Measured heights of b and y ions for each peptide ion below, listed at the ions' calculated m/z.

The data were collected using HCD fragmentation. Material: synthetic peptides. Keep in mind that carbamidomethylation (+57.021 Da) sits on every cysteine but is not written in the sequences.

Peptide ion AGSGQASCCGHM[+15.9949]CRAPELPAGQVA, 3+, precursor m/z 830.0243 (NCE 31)
129.066 13 <b2+>;
189.123 75 <y2+>;
216.098 11 <b3+>;
273.119 6 <b4+>;
401.178 17 <b5+>;
472.215 11 <b6+>;
542.293 20 <y6+>;
708.342 3 <y13++>;
719.278 4 <b8+>;
804.300 11 <b15++>;
917.348 36 <b17++>;
973.890 100 <b18++>;
1044.448 16 <y19++>;
1057.935 22 <b20++>;
1086.446 36 <b21++>;
1136.988 15 <y21++>;
1150.475 67 <b22++>

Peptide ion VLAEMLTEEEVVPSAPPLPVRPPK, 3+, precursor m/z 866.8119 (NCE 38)
147.113 3 <y1+>;
171.113 3 <y3++>;
213.160 57 <b2+>;
244.166 5 <y2+>;
284.197 18 <b3+>;
341.218 17 <y3+>;
347.224 14 <y6++>;
403.766 3 <y7++>;
413.239 13 <b4+>;
452.292 7 <y8++>;
497.319 8 <y4+>;
500.819 78 <y9++>;
536.337 2 <y10++>;
544.280 11 <b5+>;
596.388 3 <y5+>;
628.380 7 <y12++>;
693.441 69 <y6+>;
758.412 3 <b7+>;
806.525 11 <y7+>;
887.454 3 <b8+>;
903.577 47 <y8+>;
1000.630 83 <y9+>;
1016.497 4 <b9+>;
1071.667 7 <y10+>;
1145.539 5 <b10+>;
1158.699 9 <y11+>;
1255.752 100 <y12+>;
1354.821 12 <y13+>;
1453.889 5 <y14+>;
1582.932 3 <y15+>;
1711.974 1 <y16+>

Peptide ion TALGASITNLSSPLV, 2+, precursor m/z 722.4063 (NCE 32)
118.086 4 <y1+>;
173.092 22 <b2+>;
231.170 20 <y2+>;
286.176 11 <b3+>;
328.223 100 <y3+>;
343.198 4 <b4+>;
414.235 7 <b5+>;
415.255 16 <y4+>;
501.267 6 <b6+>;
502.287 3 <y5+>;
614.351 7 <b7+>;
615.371 3 <y6+>;
715.398 5 <b8+>;
829.441 14 <b9+>;
942.525 19 <b10+>;
1029.557 2 <b11+>;
1116.589 2 <b12+>

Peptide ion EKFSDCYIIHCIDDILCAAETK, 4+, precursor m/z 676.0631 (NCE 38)
147.113 13 <y1+>;
248.160 40 <y2+>;
258.145 10 <b2+>;
340.158 10 <y6++>;
377.203 14 <y3+>;
396.700 8 <y7++>;
405.213 18 <b3+>;
448.240 35 <y4+>;
492.245 2 <b4+>;
519.277 52 <y5+>;
607.272 7 <b5+>;
647.300 4 <b10++>;
679.308 100 <y6+>;
704.826 3 <y12++>;
727.316 10 <b11++>;
728.325 3 <b17+++>;
767.303 3 <b6+>;
783.858 5 <b12++>;
792.392 35 <y7+>;
841.371 4 <b13++>;
898.885 38 <b14++>;
930.366 5 <b7+>;
955.427 4 <b15++>;
1043.450 5 <b8+>;
1156.534 5 <b9+>;
1293.593 4 <b10+>

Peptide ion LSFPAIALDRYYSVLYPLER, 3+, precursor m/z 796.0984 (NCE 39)
175.119 87 <y1+>;
201.123 50 <b2+>;
257.653 8 <y4++>;
304.162 5 <y2+>;
417.246 9 <y3+>;
514.298 53 <y4+>;
677.362 38 <y5+>;
729.891 41 <y11++>;
787.404 11 <y12++>;
790.446 23 <y6+>;
843.946 17 <y13++>;
855.467 7 <b15++>;
879.465 65 <y14++>;
936.007 44 <y15++>;
936.998 23 <b16++>;
971.525 50 <y16++>;
976.546 19 <y8+>;
1020.052 100 <y17++>;
1093.586 12 <y18++>;
1137.102 23 <y19++>;
1139.609 15 <y9+>;
1302.673 17 <y10+>

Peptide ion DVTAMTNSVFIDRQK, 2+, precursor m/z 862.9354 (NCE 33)
147.113 5 <y1+>;
215.103 54 <b2+>;
275.171 4 <y2+>;
316.150 46 <b3+>;
387.187 45 <b4+>;
431.272 46 <y3+>;
496.780 3 <y8++>;
518.228 10 <b5+>;
546.299 30 <y4+>;
553.801 6 <y9++>;
604.325 16 <y10++>;
619.276 8 <b6+>;
659.383 21 <y5+>;
669.845 19 <y11++>;
705.364 16 <y12++>;
755.888 28 <y13++>;
805.422 3 <y14++>;
806.452 74 <y6+>;
820.351 4 <b8+>;
905.520 26 <y7+>;
992.552 47 <y8+>;
1106.595 63 <y9+>;
1207.643 100 <y10+>;
1338.683 61 <y11+>;
1409.721 30 <y12+>;
1510.768 14 <y13+>

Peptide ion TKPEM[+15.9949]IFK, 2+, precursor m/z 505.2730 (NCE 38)
147.113 26 <y1+>;
230.150 20 <b2+>;
294.181 23 <y2+>;
390.702 17 <y6++>;
407.265 7 <y3+>;
454.749 4 <y7++>;
554.301 13 <y4+>;
683.343 11 <y5+>;
780.396 100 <y6+>

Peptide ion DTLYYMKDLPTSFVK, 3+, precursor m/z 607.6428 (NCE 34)
147.113 24 <y1+>;
197.128 12 <y3++>;
217.082 41 <b2+>;
246.181 16 <y2+>;
330.166 13 <b3+>;
339.695 24 <y6++>;
393.250 9 <y3+>;
480.282 18 <y4+>;
493.229 8 <b4+>;
517.798 18 <y9++>;
581.329 21 <y5+>;
583.318 11 <y10++>;
656.293 4 <b5+>;
664.850 26 <y11++>;
678.382 100 <y6+>;
746.381 36 <y12++>;
787.333 2 <b6+>;
791.466 22 <y7+>;
802.923 13 <y13++>;
906.493 46 <y8+>;
1030.455 28 <b8+>;
1034.588 28 <y9+>;
1143.539 2 <b9+>;
1165.629 17 <y10+>;
1328.692 6 <y11+>

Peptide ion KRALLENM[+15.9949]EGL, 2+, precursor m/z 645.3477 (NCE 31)
132.102 28 <y1+>;
189.123 40 <y2+>;
285.203 10 <b2+>;
318.166 12 <y3+>;
356.229 7 <b6++>;
356.240 7 <b3+>;
413.251 40 <b7++>;
465.201 13 <y4+>;
469.325 38 <b4+>;
486.768 64 <b8++>;
551.290 89 <b9++>;
579.244 12 <y5+>;
579.800 56 <b10++>;
582.409 75 <b5+>;
708.287 7 <y6+>;
711.451 100 <b6+>;
825.494 87 <b7+>;
972.530 40 <b8+>;
1101.572 17 <b9+>;
1158.594 8 <b10+>